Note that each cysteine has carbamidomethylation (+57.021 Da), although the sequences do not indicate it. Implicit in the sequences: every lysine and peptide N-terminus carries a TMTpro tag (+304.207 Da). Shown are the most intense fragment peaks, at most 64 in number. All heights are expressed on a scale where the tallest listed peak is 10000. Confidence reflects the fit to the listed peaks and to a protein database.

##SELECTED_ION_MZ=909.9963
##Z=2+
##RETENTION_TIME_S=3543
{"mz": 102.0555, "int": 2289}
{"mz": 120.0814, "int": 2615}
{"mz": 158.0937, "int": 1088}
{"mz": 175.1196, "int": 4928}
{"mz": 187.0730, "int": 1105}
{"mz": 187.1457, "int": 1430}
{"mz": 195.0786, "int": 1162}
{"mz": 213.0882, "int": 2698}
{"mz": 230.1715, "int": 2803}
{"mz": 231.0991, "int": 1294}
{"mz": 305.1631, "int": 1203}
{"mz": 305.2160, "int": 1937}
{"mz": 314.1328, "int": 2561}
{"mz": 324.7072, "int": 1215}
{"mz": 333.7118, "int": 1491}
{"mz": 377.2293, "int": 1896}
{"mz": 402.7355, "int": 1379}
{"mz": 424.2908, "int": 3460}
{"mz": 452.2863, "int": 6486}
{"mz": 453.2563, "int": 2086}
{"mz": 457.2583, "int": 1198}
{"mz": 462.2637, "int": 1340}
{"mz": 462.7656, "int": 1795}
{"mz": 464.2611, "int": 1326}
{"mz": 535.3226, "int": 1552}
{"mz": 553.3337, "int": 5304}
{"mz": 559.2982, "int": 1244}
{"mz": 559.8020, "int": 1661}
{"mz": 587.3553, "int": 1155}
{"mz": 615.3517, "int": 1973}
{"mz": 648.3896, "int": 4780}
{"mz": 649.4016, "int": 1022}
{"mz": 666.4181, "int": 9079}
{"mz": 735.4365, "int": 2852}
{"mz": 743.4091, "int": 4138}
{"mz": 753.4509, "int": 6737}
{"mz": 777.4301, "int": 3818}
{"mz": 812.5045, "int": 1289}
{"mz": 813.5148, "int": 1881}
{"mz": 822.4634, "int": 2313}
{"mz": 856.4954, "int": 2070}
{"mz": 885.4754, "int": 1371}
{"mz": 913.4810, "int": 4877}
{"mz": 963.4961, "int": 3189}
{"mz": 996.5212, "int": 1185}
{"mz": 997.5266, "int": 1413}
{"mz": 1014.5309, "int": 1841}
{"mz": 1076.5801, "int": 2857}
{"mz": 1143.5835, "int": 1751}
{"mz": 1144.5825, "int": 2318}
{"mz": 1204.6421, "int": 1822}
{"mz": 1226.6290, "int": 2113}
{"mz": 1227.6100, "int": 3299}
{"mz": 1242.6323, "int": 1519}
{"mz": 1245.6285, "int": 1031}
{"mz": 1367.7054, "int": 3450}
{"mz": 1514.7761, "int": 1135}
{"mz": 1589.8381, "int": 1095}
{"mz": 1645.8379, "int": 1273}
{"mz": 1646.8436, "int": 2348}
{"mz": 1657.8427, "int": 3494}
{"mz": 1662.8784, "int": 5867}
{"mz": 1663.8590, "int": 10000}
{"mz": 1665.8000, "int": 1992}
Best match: FYQLGEEALAAFR (0.99)
Modifications: only the fixed ones
Precursor error: +7.9 ppm
Explained intensity: 34%
Bond coverage: 9 of 12
Protein match: Potassium voltage-gated channel subfamily A member 6 (Kcna6, Q61923)
Protein positions: 123-135
Taxon: Mus musculus
Order not shown by the fragments: G5-E6, A10-F12
Marked peaks: imm(E) = 102.0555; imm(F) = 120.0814; y1-NH3 = 158.0937; y1 = 175.1196; y2-NH3 = 305.1631; tag ion = 305.2160; a1 = 424.2908; b1 = 452.2863; y4 = 464.2611; a2 = 587.3553; b2 = 615.3517; y6 = 648.3896; b3 = 743.4091; y7 = 777.4301; b4 = 856.4954; y9 = 963.4961; y10 = 1076.5801; y11 = 1204.6421; b8 = 1242.6323; y12 = 1367.7054

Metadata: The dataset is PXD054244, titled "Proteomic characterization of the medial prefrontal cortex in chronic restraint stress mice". The sample was obtained from Mus musculus. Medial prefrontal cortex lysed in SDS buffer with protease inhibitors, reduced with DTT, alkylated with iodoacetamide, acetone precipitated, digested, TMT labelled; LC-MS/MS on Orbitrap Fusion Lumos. Sample details: material: medial prefrontal cortex. The enzyme used for digestion was trypsin. The instrument used was Orbitrap Fusion Lumos.